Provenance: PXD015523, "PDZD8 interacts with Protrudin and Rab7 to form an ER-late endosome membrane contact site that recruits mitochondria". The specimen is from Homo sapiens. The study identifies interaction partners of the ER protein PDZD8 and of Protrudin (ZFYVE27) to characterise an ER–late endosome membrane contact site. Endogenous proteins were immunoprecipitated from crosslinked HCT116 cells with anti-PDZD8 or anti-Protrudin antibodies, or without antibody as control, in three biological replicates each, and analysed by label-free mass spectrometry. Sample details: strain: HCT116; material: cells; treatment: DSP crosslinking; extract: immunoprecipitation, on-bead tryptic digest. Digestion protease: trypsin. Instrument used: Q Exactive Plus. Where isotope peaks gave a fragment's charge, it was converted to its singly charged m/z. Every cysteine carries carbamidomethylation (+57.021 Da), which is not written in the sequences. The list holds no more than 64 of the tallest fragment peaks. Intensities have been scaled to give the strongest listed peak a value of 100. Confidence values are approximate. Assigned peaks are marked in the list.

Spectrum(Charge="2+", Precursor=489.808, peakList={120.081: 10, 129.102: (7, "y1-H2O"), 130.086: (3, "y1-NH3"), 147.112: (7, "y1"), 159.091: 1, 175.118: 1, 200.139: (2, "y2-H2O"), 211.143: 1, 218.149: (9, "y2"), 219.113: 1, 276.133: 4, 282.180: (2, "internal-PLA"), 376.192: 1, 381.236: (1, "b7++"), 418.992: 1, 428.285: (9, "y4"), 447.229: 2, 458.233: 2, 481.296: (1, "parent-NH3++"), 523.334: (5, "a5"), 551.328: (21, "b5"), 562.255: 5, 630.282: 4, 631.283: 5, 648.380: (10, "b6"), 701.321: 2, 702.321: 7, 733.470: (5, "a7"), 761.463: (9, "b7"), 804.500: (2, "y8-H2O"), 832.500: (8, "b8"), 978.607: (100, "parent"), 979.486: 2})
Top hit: RSPPIPLAK, confident
Modified residues: none
Formula: C45H79N13O11
Calculated mass: 977.6022 Da
Bond coverage: 4 of 8
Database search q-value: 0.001
Organism: Homo sapiens
Precursor neutral mass: 977.601 Da
Residues the ladder does not order: R1-I5